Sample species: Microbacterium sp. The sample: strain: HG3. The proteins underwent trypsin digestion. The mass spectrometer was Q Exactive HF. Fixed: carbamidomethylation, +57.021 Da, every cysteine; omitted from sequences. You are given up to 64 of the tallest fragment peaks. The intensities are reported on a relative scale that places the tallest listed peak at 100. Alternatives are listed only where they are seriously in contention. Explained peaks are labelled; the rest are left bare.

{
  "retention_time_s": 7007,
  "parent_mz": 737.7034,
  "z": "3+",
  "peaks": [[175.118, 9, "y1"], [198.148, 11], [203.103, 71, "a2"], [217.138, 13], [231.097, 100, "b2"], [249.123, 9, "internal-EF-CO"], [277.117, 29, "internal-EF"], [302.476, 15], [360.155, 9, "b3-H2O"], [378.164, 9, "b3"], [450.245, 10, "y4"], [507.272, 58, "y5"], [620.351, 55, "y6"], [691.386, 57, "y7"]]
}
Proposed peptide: TEFEPWREAFNLALGGFAR, probability 0.90
Modified residues: none; Molecular formula: C103H147N27O28; Error: -1.1 ppm; Matched intensity: 92%; Cleavages seen: 7 of 18; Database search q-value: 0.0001; Order not shown by the fragments: T1-E2, E4-L12, G16-A18